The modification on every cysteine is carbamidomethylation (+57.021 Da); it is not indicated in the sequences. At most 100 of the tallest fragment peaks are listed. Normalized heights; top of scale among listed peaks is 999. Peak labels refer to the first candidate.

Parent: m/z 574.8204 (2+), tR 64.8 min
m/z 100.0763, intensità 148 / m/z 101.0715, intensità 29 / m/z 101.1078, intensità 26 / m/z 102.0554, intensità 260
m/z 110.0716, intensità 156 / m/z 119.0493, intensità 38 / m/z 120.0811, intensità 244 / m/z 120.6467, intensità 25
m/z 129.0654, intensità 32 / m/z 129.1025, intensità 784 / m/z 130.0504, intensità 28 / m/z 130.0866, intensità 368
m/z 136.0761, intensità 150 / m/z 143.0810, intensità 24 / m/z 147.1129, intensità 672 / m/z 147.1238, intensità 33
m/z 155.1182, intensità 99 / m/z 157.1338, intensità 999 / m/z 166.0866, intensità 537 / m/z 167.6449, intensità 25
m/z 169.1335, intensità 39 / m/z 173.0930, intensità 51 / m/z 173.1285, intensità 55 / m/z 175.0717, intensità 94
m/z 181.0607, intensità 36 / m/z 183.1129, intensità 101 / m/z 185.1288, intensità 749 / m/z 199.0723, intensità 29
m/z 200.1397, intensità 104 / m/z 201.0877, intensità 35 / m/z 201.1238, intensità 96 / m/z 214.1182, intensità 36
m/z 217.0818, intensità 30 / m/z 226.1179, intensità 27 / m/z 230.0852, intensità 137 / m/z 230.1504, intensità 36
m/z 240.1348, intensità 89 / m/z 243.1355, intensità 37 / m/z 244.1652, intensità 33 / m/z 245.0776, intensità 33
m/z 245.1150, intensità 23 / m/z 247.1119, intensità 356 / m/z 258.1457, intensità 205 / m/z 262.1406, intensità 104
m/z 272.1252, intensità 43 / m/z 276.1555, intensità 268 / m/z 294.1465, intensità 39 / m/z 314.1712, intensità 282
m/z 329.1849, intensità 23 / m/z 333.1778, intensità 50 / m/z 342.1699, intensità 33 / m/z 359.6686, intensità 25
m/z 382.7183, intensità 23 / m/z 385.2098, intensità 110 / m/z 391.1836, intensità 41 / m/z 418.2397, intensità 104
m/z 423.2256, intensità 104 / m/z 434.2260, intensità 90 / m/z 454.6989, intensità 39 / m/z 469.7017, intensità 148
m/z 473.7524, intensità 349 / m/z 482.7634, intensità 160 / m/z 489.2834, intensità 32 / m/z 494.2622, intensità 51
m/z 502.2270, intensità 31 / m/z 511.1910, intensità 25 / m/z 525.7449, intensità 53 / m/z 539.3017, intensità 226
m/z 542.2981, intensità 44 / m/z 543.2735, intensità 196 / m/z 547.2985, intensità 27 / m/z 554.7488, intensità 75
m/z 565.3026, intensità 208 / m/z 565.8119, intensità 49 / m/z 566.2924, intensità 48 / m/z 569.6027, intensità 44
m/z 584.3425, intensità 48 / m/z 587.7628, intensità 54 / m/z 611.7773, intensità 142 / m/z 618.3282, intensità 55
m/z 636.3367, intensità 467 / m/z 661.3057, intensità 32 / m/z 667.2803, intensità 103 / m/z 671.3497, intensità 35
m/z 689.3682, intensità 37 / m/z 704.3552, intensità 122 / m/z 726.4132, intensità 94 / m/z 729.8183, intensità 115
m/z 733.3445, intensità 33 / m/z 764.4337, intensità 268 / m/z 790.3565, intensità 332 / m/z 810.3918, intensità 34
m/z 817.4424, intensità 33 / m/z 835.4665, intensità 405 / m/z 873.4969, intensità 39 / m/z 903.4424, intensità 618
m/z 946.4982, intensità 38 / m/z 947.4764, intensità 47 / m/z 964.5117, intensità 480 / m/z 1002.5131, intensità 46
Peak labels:
101.1078: imm K
102.0554: imm E
120.0811: imm F
129.1025: y1-H2O
130.0866: y1-NH3
143.0810: int. AA
147.1129: y1
157.1338: a2
173.0930: int. EA-CO
185.1288: b2
200.1397: int. AK
201.0877: int. EA
214.1182: int. AAA
243.1355: int. LE
258.1457: y2-H2O
276.1555: y2
314.1712: b3
329.1849: int. EAK
382.7183: y7^2
385.2098: b4
418.2397: y8^2
423.2256: y3
473.7524: y9-H2O^2
482.7634: y9^2
494.2622: y4
539.3017: y10^2
565.3026: y5
565.8119: precursor-H2O^2
584.3425: b6
618.3282: y6-H2O
636.3367: y6
726.4132: b8
764.4337: y7
835.4665: y8
946.4982: y9-H2O
947.4764: y9-NH3
964.5117: y9
First choice: ALEAKAAAFEK
Chance of being right: 99%
Mods: none; Molecular formula: C52H85N13O16; Mass error: +2.2 ppm; Protein: Ribosome-binding protein 1 (RRBP1, Q9P2E9); Position in protein: 854-864; Protein's organism: Homo sapiens; Neutral mass: 1147.626 Da; Order not shown by the fragments: none

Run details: Organism of origin: Homo sapiens. The sample: method: Q Exactive, LC-MS/MS. The protease used was trypsin. The data were collected using HCD fragmentation.